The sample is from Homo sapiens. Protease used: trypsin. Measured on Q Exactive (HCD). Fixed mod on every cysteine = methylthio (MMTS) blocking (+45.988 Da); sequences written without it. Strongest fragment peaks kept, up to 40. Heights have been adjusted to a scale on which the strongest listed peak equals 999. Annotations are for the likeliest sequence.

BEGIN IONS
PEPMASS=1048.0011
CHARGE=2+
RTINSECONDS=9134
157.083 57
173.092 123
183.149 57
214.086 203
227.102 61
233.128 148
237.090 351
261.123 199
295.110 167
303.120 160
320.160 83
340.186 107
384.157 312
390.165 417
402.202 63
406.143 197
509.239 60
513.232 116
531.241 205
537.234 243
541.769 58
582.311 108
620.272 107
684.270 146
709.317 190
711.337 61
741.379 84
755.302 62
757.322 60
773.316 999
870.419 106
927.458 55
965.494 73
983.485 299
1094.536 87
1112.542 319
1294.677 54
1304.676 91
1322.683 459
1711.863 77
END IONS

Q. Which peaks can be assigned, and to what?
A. [(773.32, "y6"), (1322.68, "b12"), (390.17, "internal PYE"), (237.09, "y2"), (1112.54, "b10"), (384.16, "y3"), (537.23, "internal PYEF"), (531.24, "b5"), (261.12, "internal PY"), (709.32, "y6-CH4SO"), (295.11, "internal FM[+15.9949]"), (233.13, "internal PY-CO"), (684.27, "internal PYEFM[+15.9949]"), (173.09, "y2-CH4SO"), (513.23, "b5-H2O"), (582.31, "internal PELLE"), (340.19, "internal PEL"), (870.42, "b8"), (1304.68, "b12-H2O"), (1094.54, "b10-H2O"), (320.16, "y3-CH4SO"), (1711.86, "b15"), (965.49, "b9-H2O"), (402.20, "b4"), (755.30, "y6-H2O"), (227.10, "internal EP")]

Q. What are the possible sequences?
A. TN[+0.9840]GKEPELLEPIPYEFM[+15.9949]A (prob. 95%)

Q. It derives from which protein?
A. Large ribosomal subunit protein eL21 (RPL21, P46778), residues 143 to 160.

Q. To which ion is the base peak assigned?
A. The signal at m/z 773.316 corresponds to y6, namely the last 6 residues (PYEFMA), charge 1+.

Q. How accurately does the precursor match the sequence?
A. m/z calculated: 1048.0006. Resulting error: +0.4 ppm.